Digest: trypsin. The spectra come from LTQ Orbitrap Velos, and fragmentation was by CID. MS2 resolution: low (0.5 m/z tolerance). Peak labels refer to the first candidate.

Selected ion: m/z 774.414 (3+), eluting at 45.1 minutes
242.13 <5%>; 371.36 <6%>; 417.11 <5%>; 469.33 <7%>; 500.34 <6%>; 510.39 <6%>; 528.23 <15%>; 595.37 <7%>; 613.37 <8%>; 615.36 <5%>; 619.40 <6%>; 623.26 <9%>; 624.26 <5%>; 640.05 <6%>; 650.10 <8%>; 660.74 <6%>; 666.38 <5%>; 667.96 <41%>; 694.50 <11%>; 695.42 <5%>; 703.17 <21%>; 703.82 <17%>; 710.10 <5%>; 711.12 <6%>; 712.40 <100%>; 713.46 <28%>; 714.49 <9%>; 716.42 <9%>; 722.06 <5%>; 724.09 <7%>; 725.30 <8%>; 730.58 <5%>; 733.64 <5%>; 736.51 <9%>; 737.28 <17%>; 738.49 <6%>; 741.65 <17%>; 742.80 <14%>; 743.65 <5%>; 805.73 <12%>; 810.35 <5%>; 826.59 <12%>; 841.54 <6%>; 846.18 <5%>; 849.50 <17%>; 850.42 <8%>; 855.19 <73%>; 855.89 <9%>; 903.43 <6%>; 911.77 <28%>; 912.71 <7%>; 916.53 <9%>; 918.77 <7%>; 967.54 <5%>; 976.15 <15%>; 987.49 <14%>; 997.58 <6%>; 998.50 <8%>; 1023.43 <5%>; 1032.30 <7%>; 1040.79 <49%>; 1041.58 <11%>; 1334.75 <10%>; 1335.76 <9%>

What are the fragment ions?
{"528.23": "y4", "615.36": "y5", "712.40": "y6", "849.50": "y7", "619.40": "y11++", "1334.75": "y12", "667.96": "y12++", "703.17": "y13++", "826.59": "y15++", "855.19": "y16++", "911.77": "y17++", "976.15": "y18++", "1040.79": "y19++", "242.13": "b2", "371.36": "b3", "500.34": "b4", "613.37": "b5", "916.53": "b8", "987.49": "b9", "737.28": "b14++", "805.73": "b15++", "510.39": "y4-H2O", "595.37": "b5-H2O", "713.46": "y6 13C", "850.42": "y7 13C", "1335.76": "y12 13C"}

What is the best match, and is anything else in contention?
IKEELGVFAPSTSLHPSQRPQ 0.99

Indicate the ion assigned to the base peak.
m/z 712.40 is y6: the last 6 residues (PSQRPQ), charge 1+.

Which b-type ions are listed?
b2, b3, b4, b5, b8, b9, b14 and b15.

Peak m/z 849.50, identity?
The peak at m/z 849.50 comes from y7, that is, the last 7 residues (HPSQRPQ), charge 1+.